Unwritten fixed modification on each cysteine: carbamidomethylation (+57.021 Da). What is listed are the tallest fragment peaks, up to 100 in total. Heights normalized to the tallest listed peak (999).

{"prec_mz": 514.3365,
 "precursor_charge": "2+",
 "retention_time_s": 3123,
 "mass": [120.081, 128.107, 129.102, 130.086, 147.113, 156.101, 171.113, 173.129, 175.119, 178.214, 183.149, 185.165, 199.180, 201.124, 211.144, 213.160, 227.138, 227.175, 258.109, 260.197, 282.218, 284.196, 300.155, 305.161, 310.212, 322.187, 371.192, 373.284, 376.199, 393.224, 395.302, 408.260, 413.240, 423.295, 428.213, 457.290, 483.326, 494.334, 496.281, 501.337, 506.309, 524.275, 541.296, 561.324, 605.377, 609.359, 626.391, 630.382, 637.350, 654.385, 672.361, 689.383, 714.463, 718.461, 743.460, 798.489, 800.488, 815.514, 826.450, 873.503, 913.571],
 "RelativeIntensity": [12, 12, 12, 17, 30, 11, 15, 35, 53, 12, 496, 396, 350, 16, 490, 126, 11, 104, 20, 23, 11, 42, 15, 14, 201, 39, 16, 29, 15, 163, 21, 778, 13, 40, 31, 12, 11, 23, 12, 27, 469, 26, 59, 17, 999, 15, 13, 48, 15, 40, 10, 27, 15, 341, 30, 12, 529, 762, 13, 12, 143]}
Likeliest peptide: LVPLVIAFR (99%)
PTMs: none; Cleavages seen: 7 of 8; Precursor neutral mass: 1026.658 Da
Explained peaks: y1 = 175.119 | y2 = 322.187 | y3 = 393.224 | y4 = 506.309 | y5 = 605.377 | y6 = 718.461 | y7 = 815.514 | y7^2 = 408.260 | b2 = 213.160 | b3 = 310.212 | b4 = 423.295 | y2-17 = 305.161 | y3-17 = 376.199 | y7-17 = 798.489 | a2 = 185.165 | a3 = 282.218 | a4 = 395.302 | PL-28 internal = 183.149 | PL internal = 211.144 | VIA internal = 284.196 | PLVIA internal = 494.334 | F immonium = 120.081

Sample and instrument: Recorded for this sample: run type: standard. The method of fragmentation was HCD. No biological sample was used; the peptides were synthesised.